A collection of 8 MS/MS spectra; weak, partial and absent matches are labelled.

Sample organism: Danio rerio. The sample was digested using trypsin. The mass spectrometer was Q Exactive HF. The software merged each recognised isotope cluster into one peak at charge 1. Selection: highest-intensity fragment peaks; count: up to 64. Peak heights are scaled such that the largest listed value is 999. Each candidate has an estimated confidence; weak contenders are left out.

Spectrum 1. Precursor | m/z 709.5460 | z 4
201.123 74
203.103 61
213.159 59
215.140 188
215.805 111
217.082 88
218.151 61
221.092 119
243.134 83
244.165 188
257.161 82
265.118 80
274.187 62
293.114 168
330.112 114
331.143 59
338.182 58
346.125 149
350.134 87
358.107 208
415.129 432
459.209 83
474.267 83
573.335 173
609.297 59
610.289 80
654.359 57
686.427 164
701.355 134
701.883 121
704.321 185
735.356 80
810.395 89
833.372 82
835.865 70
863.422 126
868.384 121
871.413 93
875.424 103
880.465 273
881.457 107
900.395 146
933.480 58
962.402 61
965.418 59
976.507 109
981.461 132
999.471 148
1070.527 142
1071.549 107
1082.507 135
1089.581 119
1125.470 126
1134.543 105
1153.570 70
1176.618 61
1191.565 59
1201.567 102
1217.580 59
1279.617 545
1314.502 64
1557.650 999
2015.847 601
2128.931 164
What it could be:
#1 C(pyrocam)DVGYELSEEIPEHHC(cam)C(cam)PHC(cam)VPK (0.40)
Interpreted peaks: y2+ (244.17), a3+ (330.11), internal SEE (346.13), internal GYE (350.13), b3+ (358.11), b4+ (415.13), internal ELSE (459.21), y13++ (835.87), y14++ (900.40), y12+ (1557.65), y16+ (2015.85), y17+ (2128.93)

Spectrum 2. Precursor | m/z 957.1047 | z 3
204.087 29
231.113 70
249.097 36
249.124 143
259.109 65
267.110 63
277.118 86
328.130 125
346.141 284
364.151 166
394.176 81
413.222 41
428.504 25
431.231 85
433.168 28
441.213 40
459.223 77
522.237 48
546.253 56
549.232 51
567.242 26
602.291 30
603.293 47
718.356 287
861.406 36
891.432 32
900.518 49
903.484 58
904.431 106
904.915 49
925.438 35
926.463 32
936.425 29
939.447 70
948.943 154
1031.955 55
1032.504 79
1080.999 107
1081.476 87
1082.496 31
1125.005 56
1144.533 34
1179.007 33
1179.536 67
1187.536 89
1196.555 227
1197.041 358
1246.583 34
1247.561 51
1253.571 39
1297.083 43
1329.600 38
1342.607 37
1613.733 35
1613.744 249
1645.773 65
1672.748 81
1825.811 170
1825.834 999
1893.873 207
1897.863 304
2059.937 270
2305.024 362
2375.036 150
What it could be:
#1 EFSISGSTYAPDGQVC(cam)HEGKPVQC(cam)SK picked at isotope +1 (0.98)
Modified residues: carbamidomethylation on C16 and carbamidomethylation on C24 | Monoisotopic mass: 2867.2854 Da | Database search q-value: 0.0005 | Order not fixed by the main ion series: E1-F2, G6-S7, P11-D12, G13-V15, C16-H17, G19-K20, P21-V22, C24-K26
Interpreted peaks: internal HE-H2O (249.10), a2+ (249.12), b2-H2O+ (259.11), internal HE (267.11), b2+ (277.12), b3-H2O+ (346.14), b3+ (364.15), y3+ (394.18), b4-H2O+ (459.22), y4+ (522.24), b5-H2O+ (546.25), y5-H2O+ (603.29), y6+ (718.36), y8+ (903.48), y16-H2O++ (904.43), y16-NH3++ (904.92), y17++ (948.94), y9+ (1032.50), y19++ (1081.00), y22-H2O++ (1187.54), y22++ (1196.56), y11+ (1329.60), y14+ (1613.74), y16+ (1825.83), y18+ (2059.94), y21+ (2305.02), y22-NH3+ (2375.04)

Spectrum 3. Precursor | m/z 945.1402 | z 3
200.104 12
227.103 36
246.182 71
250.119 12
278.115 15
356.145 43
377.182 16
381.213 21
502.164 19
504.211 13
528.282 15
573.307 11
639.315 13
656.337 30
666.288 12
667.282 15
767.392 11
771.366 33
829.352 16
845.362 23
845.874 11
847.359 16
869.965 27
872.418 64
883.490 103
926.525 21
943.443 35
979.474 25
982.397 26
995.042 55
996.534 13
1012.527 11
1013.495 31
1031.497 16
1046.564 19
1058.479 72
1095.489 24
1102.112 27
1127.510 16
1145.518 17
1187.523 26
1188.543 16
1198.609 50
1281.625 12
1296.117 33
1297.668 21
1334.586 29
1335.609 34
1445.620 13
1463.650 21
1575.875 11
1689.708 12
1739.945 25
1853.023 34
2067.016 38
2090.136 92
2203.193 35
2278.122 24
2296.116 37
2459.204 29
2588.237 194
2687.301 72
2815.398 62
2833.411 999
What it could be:
#1 C(pyrocam)KDDELTHLYTLILRPDQTYEVK (0.70)
Interpreted peaks: y2+ (246.18), b4+ (502.16), y6+ (767.39), y14++ (869.97), y15++ (926.53), y8+ (979.47), b8+ (982.40), y16++ (995.04), b9+ (1095.49), y18++ (1102.11), y13+ (1575.88), b17+ (2067.02), y17+ (2090.14), y18+ (2203.19), b19-H2O+ (2278.12), b19+ (2296.12), b20+ (2459.20), b21+ (2588.24), b22+ (2687.30), precursor+ (2833.41)

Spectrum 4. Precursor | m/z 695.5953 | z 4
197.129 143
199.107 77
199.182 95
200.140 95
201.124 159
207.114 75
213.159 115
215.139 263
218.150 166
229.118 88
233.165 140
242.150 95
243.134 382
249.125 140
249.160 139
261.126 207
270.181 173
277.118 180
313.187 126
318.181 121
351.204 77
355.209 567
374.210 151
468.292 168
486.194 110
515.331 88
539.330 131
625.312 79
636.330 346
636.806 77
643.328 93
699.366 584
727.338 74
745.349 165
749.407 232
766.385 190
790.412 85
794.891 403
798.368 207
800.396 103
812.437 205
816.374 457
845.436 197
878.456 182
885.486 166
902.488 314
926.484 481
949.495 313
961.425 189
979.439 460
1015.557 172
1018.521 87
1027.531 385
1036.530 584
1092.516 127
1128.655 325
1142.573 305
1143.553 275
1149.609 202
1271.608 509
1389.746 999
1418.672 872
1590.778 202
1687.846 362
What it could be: unassigned

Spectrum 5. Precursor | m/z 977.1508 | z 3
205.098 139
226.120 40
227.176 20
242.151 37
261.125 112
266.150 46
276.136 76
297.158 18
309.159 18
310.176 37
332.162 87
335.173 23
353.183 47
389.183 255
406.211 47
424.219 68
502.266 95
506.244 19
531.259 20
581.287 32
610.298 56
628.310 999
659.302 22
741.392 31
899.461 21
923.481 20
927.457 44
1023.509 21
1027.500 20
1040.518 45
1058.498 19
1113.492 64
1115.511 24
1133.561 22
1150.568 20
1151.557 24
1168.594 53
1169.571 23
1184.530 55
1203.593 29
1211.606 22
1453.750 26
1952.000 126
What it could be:
#1 GSTPQASAQVLQWVSFADSEVIPPASAW (0.90)
Modified residues: none | Monoisotopic mass: 2928.4294 Da | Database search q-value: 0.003 | Specificity: one end was not made by the enzyme | Order not fixed by the main ion series: G1-V10, L11-Q12, W13-V14, S15-V21, P24-S26
Interpreted peaks: y1+ (205.10), internal PQ (226.12), internal LQ (242.15), internal PPA (266.15), y2+ (276.14), internal PQA (297.16), internal PPAS (353.18), internal PPASA (424.22), y5+ (531.26), y6-H2O+ (610.30), y6+ (628.31), y7+ (741.39), a10+ (899.46), b10+ (927.46), b11-NH3+ (1023.51), b12-H2O+ (1150.57), b12-NH3+ (1151.56), b12+ (1168.59), b14+ (1453.75)

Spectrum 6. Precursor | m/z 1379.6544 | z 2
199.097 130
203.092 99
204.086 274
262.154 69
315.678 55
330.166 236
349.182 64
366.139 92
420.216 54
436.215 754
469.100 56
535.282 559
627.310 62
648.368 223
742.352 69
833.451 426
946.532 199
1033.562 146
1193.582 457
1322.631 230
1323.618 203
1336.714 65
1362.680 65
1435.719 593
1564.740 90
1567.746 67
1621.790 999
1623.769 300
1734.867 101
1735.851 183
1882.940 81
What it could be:
#1 TIDLSDDDFLGELEC(cam)SLGQIVSSSR picked at isotope +2 (0.99)
Modified residues: carbamidomethylation on C15 | Monoisotopic mass: 2755.2858 Da | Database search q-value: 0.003 | Order not fixed by the main ion series: T1-D3, L4-F9, G18-Q19, S24-R25
Interpreted peaks: y2+ (262.15), b3+ (330.17), y3+ (349.18), y4+ (436.22), y5+ (535.28), y6+ (648.37), y8+ (833.45), y9+ (946.53), y10+ (1033.56), y11+ (1193.58), y12+ (1322.63), y13+ (1435.72), y14+ (1564.74), y15+ (1621.79), y16+ (1734.87)

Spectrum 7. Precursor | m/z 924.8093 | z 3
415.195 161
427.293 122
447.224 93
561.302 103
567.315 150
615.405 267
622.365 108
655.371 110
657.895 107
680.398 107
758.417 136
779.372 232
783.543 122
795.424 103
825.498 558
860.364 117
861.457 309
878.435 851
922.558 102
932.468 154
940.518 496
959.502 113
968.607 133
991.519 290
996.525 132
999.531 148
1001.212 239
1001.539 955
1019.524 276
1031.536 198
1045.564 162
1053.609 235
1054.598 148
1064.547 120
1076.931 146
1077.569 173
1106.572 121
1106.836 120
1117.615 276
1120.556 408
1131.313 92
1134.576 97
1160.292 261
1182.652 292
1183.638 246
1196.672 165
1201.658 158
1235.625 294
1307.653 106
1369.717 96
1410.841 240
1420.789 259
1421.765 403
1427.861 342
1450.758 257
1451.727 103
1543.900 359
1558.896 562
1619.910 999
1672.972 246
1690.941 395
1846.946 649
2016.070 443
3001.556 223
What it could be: unknown

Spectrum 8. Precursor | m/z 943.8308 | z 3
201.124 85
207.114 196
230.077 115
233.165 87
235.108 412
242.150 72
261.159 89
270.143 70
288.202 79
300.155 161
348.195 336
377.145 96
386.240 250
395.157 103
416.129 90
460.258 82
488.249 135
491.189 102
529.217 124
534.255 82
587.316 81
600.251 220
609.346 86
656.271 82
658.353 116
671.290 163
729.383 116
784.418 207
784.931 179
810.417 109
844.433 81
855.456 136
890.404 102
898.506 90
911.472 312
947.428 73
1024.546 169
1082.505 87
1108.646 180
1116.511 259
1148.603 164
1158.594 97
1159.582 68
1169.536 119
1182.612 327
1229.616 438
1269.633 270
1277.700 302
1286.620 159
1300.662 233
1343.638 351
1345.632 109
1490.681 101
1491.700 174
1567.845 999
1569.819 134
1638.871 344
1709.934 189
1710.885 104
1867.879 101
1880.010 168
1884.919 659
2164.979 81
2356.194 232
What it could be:
#1 AYLADPTAFAVAAPVAAATEQK(cam)SAAPAAK (0.30)
#2 AYLADPTAFAVAAPVAAATE(cam)QKSAAPAAK (0.05)
Too few site-determining ions to place the modification firmly.
Interpreted peaks (best match): y2-NH3+ (201.12), a2+ (207.11), b2+ (235.11), internal AVA (242.15), internal PTA (270.14), internal LAD (300.16), b3+ (348.20), y4+ (386.24), internal PTAFA (488.25), b5+ (534.26), internal PTAFAV (587.32), y16++ (784.42), y18++ (855.46), y9-NH3+ (911.47), y24++ (1148.60), y11+ (1158.59), y13+ (1300.66), y16+ (1567.85), y17+ (1638.87), y18+ (1709.93), y20+ (1880.01), b24-NH3+ (2356.19)